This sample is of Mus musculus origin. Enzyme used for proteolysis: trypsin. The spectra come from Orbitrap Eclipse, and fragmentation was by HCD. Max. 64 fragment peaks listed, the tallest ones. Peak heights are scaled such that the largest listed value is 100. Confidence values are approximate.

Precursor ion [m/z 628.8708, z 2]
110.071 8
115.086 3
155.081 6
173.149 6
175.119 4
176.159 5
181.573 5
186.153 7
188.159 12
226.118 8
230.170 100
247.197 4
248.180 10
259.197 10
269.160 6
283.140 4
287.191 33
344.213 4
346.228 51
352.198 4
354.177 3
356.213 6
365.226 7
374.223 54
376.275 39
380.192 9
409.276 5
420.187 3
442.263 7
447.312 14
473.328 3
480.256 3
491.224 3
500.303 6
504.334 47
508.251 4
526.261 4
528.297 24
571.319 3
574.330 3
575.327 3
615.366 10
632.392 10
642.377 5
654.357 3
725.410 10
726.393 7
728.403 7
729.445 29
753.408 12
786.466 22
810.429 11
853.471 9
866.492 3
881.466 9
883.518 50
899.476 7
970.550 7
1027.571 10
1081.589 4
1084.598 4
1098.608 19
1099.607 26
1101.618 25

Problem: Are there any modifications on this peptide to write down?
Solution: Yes, this peptide carries a TMT 6/10/11-plex tag on the N-terminus and a TMT 6/10/11-plex tag on K9.

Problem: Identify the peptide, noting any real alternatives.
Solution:
1. [+229.1629]-GSPGPQGAK[+229.1629] [99%]

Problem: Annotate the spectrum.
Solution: 230.17 whole tag, 374.22 b2, 346.23 a2, 883.52 y7, 504.33 y3, 376.28 y1, 287.19 b1, 729.45 y5, 528.30 b4, 786.47 y6, 447.31 y2, 753.41 b6, 810.43 b7, 725.41 a6, 632.39 y4, 259.20 a1, 615.37 y4-17, 380.19 PGPQ internal, 881.47 b8, 853.47 a8, 226.12 PQ internal, 365.23 y5^2, 970.55 y8, 442.26 y7^2, 356.21 b2-18, 500.30 a4, 155.08 PG internal, 508.25 PGPQGA internal, 283.14 GPQ internal, 866.49 y7-17, 354.18 PQGA internal

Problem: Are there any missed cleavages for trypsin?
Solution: It has none.

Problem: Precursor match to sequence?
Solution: A theoretical m/z of 628.8718 puts the error at -1.6 ppm.

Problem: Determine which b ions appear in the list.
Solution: b1, b2, b4, b6, b7 and b8.